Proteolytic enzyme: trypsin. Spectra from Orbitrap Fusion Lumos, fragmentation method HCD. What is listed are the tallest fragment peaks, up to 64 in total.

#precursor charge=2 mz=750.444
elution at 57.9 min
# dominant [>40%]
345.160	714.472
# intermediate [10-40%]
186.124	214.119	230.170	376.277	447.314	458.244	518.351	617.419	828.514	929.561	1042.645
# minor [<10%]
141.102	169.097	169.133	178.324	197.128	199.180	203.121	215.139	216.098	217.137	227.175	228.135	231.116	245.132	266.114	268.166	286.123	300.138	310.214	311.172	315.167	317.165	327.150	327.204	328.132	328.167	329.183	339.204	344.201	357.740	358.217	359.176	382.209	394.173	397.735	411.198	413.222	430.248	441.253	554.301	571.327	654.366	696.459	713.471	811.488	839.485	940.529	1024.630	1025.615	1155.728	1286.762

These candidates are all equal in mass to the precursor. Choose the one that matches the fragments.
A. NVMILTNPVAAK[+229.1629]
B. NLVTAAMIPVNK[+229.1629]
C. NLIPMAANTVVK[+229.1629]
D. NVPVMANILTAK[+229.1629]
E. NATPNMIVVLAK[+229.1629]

Option A: NVMILTNPVAAK[+229.1629]. b and y ions with a match: 14 for A, 3 for B, 2 for C, 5 for D and 2 for E.

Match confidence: 0.99
Peak annotations: 714.472 y5; 345.160 b3; 518.351 y3; 186.124 a2; 214.119 b2; 447.314 y2; 929.561 y7; 376.277 y1; 828.514 y6; 1042.645 y8; 458.244 b4; 230.170 cleaved tag; 617.419 y4; 217.137 int(MI-CO); 245.132 int(MI); 1155.728 y9; 317.165 a3; 169.133 int(PV-CO); 311.172 int(NPV); 216.098 int(TN); 811.488 y6-NH3; 268.166 int(PVA); 197.128 int(PV); 571.327 b5; 1286.762 y10; 328.132 b3-NH3; 329.183 int(LTN); 1024.630 y8-H2O; 327.150 b3-H2O; 1025.615 y8-NH3; 227.175 int(IL); 358.217 int(MIL); 430.248 a4; 231.116 int(VM); 199.180 int(IL-CO); 215.139 int(LT); 554.301 b5-NH3; 339.204 int(PVAA); 382.209 int(NPVA); 344.201 int(VMI); 654.366 b6-H2O; 203.121 int(VM-CO)